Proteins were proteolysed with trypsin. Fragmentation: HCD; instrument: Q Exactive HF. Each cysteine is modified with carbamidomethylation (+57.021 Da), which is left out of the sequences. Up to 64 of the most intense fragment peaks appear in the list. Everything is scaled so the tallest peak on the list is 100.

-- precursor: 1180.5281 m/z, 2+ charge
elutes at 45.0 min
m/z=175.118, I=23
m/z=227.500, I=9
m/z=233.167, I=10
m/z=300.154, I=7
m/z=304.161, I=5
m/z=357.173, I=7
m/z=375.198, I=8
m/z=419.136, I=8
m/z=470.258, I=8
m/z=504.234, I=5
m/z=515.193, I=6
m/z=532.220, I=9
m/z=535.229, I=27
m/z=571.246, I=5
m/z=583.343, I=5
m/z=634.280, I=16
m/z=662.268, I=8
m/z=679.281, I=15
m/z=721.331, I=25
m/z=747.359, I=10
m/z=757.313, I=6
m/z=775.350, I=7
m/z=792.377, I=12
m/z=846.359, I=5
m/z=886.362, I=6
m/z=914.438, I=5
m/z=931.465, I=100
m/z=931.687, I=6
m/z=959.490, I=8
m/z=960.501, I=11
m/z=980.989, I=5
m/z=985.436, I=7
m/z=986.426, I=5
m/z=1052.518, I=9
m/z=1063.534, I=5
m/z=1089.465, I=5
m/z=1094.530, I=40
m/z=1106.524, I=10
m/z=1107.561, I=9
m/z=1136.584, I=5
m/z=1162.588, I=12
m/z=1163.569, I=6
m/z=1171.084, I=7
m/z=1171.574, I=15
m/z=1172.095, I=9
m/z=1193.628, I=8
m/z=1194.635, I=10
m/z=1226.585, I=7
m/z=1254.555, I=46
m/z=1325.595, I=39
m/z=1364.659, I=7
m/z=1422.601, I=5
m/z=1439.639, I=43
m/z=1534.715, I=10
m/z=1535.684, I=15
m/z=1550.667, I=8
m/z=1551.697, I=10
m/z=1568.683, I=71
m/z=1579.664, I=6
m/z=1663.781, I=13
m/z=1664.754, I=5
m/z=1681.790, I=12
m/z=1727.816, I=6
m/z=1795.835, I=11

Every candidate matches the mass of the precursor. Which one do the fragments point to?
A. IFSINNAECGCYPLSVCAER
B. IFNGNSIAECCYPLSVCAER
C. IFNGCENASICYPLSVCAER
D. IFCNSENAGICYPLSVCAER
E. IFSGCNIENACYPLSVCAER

Candidate E, IFSGCNIENACYPLSVCAER. Matched ions (b and y): 8 for A, 8 for B, 8 for C, 8 for D and 13 for E.

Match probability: 0.99
Peak annotations: y1 at 175.118, a2 at 233.167, y2 at 304.161, y3 at 375.198, internal SGCN at 419.136, y4 at 535.229, b6-NH3 at 662.268, b6 at 679.281, y6 at 721.331, b7-NH3 at 775.350, b7 at 792.377, y8-NH3 at 914.438, y8 at 931.465, b10-NH3 at 1089.465, y9 at 1094.530, y10 at 1254.555, y11 at 1325.595, y12-NH3 at 1422.601, y12 at 1439.639, y13-H2O at 1550.667, y13 at 1568.683, y14-NH3 at 1664.754